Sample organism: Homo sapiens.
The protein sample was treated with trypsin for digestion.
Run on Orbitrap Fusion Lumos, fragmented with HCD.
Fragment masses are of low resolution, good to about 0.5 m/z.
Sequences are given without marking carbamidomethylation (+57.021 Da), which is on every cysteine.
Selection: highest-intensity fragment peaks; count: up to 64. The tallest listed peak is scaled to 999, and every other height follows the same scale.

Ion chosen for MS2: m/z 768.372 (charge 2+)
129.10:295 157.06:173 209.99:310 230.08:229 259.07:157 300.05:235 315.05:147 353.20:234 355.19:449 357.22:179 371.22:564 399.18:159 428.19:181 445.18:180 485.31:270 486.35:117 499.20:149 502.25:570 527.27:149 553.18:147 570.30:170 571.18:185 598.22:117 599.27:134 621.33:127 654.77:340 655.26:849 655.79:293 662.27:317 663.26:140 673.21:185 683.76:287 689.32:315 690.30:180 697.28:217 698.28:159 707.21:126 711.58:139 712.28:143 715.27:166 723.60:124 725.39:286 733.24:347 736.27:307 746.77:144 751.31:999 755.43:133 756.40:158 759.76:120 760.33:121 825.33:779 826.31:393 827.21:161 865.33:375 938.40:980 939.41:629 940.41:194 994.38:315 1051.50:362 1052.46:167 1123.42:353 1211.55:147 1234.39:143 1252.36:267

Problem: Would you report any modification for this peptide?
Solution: Nope.

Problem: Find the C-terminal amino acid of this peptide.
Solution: The residue is lysine (K).

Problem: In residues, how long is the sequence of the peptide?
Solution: 14 amino acid residues.

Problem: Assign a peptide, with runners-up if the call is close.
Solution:
1) LGGPCILYCGPSNK (99%)

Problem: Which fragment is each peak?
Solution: 445.18 = y4, 502.25 = y5, 662.27 = y6, 825.33 = y7, 938.40 = y8, 1051.50 = y9, 1211.55 = y10, 655.26 = y11(2+), 598.22 = b6, 129.10 = y1-18, 428.19 = y4-17, 570.30 = a6, 485.31 = b5 or y5-17, 663.26 = y6 iso1, 826.31 = y7 iso1, 939.41 = y8 iso1, 1052.46 = y9 iso1

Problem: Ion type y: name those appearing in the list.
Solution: y4, y5, y6, y7, y8, y9, y10 and y11.

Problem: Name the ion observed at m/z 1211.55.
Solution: The annotation at m/z 1211.55 is y10, which stands for the last 10 residues (CILYCGPSNK), charge 1+.

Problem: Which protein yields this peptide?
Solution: 3'-5' exoribonuclease HELZ2 (HELZ2, Q9BYK8), residues 2458 to 2471.

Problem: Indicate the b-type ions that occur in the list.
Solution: b6.